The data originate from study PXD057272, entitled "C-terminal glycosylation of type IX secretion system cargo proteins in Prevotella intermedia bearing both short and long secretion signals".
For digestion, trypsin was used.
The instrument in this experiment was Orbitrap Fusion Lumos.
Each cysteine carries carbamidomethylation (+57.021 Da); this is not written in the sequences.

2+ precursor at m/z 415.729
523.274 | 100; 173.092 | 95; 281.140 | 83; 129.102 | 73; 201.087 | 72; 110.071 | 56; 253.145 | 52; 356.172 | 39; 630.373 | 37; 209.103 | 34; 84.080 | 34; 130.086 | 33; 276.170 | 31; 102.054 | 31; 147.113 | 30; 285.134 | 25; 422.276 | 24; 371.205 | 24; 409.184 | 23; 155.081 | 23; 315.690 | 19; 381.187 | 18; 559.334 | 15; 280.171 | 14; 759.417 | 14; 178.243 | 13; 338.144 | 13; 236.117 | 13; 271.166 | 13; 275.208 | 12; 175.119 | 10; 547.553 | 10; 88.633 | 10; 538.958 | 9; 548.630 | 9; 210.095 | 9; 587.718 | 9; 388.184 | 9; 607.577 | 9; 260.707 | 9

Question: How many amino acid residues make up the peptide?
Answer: Its length is 7 residues.

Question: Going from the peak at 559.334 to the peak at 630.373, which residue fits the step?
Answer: The peaks are 71.039 apart, matching alanine (A) with residue mass 71.037.

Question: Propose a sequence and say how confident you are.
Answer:
1. AEAHFKK - 0.99

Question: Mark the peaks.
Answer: y1 at 147.113; y2 at 275.208; y3 at 422.276; y4 at 559.334; y4++ at 280.171; y5 at 630.373; y5++ at 315.690; y6 at 759.417; b2 at 201.087; b4 at 409.184; y1-H2O at 129.102; y1-NH3 at 130.086; y6-H2O++ at 371.205; a2 at 173.092; a4 at 381.187; int. AH at 209.103; int. FK at 276.170; int. HF at 285.134; int. EAH at 338.144; int. AHF at 356.172; imm(K-NH3) at 84.080; imm(E) at 102.054; imm(H) at 110.071

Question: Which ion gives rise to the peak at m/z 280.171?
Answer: The identity of the m/z 280.171 peak is y4++: the last 4 residues (HFKK), charge 2+.

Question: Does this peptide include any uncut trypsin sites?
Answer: missed=1; after K6.

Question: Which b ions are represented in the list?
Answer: b2 and b4.